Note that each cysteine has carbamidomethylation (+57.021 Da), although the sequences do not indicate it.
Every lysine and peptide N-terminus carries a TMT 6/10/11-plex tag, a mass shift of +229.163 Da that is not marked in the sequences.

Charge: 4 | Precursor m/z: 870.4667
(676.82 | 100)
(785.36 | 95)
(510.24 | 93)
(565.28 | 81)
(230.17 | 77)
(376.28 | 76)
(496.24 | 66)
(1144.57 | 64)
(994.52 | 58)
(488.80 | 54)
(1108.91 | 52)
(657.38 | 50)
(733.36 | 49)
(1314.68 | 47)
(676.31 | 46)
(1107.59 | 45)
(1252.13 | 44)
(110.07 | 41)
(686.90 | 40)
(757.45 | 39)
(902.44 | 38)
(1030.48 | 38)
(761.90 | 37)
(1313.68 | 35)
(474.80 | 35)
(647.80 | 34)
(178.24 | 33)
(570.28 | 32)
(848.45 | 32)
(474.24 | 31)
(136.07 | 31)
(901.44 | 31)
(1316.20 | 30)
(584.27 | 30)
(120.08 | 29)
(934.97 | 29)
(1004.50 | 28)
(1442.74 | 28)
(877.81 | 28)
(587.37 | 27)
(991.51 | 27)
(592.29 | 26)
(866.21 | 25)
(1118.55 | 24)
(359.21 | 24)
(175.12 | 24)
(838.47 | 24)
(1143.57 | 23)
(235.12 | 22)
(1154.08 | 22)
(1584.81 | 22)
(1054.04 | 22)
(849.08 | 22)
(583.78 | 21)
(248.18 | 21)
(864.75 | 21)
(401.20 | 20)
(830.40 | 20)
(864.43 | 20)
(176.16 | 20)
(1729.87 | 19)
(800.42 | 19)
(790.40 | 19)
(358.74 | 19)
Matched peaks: y1 +K 376.28; y5 848.45; y10^2 761.90; y14^2 1004.50; y15^2 +V 1054.04; y16^2 +E 1118.55; y17^2 +A 1154.08; y19^2 +PV 1252.13; b1 +E 359.21; b2^2 +K 358.74; b4^2 +PY 488.80; b8^2 686.90; b18^2 1316.20; b18^3 877.81; prec-NH3^4 866.21; imm. F 120.08; imm. Y 136.07; tag ion 230.17
Leading candidate: EKPYPVAEVEQLDRLEEFPNTCK 0.90
Chemical formula: C147[13C]12H251N34[15N]3O47S; Theoretical neutral mass: 3477.8422 Da; Error: -1.3 ppm; Explained intensity: 27%; Bond coverage: 10 of 22; Observed mass: 3477.838 Da

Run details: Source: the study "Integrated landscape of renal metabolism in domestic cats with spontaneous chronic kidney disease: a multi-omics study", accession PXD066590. In terms of species, the sample is from Felis catus. Proteolytic enzyme: trypsin. Instrument | Orbitrap Fusion Lumos.